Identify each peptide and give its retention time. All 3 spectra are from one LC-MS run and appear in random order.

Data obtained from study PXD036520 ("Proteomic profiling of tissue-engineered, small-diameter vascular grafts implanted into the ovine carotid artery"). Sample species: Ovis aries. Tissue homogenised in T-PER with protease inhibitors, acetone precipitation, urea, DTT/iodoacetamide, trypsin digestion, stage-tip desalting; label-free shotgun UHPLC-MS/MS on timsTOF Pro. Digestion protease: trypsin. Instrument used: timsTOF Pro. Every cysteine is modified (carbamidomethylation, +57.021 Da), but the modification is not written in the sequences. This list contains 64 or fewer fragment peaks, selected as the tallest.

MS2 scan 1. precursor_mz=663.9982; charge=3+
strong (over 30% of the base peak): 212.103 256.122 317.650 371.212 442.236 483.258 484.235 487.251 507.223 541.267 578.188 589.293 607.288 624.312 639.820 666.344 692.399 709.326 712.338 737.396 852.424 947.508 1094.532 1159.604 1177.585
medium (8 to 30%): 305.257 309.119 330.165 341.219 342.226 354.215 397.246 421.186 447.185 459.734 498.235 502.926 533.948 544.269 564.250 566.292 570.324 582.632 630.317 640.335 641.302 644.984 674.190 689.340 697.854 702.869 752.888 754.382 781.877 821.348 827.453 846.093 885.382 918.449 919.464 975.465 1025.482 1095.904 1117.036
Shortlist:
1) GPTLDIDTPDIDIHGPEGK 99%
Fragment matches:
  330.165 internal TLD
  421.186 internal HGPE
  483.258 y9++
  484.235 b5
  487.251 y5
  589.293 y11++
  607.288 y6-NH3
  624.312 y6
  639.820 y12++
  712.338 b7
  737.396 y7
  852.424 y8
  918.449 y17++
  947.508 y9-H2O
  1025.482 b10
  1177.585 y11
Retention time: 34.8 min

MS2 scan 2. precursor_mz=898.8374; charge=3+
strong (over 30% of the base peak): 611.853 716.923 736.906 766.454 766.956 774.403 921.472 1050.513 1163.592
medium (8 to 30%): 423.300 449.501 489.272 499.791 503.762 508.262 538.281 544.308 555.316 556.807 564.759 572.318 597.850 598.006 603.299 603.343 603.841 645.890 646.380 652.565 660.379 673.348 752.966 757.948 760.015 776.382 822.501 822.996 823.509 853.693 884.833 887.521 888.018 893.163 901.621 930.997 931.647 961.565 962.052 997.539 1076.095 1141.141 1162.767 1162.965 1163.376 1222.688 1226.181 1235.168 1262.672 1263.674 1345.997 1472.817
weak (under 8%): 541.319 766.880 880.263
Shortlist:
1) LLDFIKHNQLPLVIEFTEQTAPK 99%
Fragment matches:
  423.300 internal LPLV
  489.272 b4
  508.262 internal KHNQ
  544.308 y5
  555.316 b9++
  603.343 b10-NH3++
  603.841 b10-NH3++ M+1
  611.853 b10++
  660.379 b11++
  673.348 y6
  716.923 b12++
  736.906 y13++
  757.948 b13-NH3++
  766.454 b13++
  766.956 b13++ M+1
  774.403 y7
  822.996 b14++
  887.521 b15++
  893.163 precursor-NH3+++
  921.472 y8
  1050.513 y9
  1076.095 b18++
  1163.592 y10
  1222.688 b10
  1226.181 b21++
  1262.672 y11
  1263.674 y11 M+1
  1472.817 y13
Retention time: 48.7 min

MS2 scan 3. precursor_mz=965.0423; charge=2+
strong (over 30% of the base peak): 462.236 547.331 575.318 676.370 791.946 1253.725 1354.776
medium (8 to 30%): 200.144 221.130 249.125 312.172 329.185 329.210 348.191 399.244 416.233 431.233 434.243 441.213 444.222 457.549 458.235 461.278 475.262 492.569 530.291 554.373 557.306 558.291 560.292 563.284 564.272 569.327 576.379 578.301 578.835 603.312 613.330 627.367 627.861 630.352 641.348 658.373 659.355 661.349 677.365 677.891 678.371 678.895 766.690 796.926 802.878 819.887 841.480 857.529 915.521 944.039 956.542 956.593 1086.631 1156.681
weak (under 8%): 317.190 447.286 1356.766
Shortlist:
1) TFVNITPAEVGILVGKDR 99%
Fragment matches:
  221.130 a2
  249.125 b2
  329.185 internal NIT
  348.191 b3
  434.243 a4
  444.222 b4-H2O
  458.235 y4-NH3
  462.236 b4
  475.262 y4
  557.306 b5-H2O
  558.291 b5-NH3
  575.318 b5
  578.835 y11++
  627.367 y12++
  676.370 b6
  677.891 y13++
  857.529 y8
  956.542 precursor-NH3++
  956.593 y9
  1156.681 y11
  1253.725 y12
  1354.776 y13
Retention time: 43.0 min